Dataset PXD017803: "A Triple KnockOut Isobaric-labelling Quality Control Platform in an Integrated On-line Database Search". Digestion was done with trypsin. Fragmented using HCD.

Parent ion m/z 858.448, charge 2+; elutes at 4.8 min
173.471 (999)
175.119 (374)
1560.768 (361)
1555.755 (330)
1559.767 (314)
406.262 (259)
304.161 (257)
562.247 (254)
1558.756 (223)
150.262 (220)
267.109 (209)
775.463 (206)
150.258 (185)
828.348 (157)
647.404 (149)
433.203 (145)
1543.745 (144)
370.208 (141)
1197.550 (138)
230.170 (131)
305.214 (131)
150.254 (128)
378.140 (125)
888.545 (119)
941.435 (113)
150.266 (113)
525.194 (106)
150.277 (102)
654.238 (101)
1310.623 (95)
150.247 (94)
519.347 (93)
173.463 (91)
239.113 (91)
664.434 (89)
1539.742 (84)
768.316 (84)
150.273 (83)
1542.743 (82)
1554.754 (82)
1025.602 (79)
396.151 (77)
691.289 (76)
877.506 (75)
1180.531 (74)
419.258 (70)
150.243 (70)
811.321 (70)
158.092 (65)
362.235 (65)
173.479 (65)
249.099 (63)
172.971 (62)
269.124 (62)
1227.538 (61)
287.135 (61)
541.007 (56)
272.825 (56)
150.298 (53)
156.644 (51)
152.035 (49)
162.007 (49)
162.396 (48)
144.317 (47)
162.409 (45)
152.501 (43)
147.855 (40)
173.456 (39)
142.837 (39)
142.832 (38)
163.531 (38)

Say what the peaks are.
175.119 y1; 304.161 y2; 433.203 y3; 562.247 y4; 691.289 y5; 828.348 y6; 941.435 y7; 1197.550 y9; 1310.623 y10; 406.262 b1; 519.347 b2; 647.404 b3; 775.463 b4; 888.545 b5; 1025.602 b6; 158.092 y1-NH3; 287.135 y2-NH3; 811.321 y6-NH3; 1180.531 y9-NH3; 370.208 int(IQQ); 378.140 int(HEE-H2O); 396.151 int(HEE); 525.194 int(HEEE); 305.214 intact tag

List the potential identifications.
[+304.2054]-TIQQIHEEEER
Posterior probability: 99%
Alternatives: -

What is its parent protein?
Eukaryotic initiation factor 4F subunit p150 (TIF4631, P39935), residues 863 to 873.

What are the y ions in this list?
y1, y2, y3, y4, y5, y6, y7, y9 and y10.

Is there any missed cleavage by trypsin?
The peptide contains none.

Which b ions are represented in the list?
b1, b2, b3, b4, b5 and b6.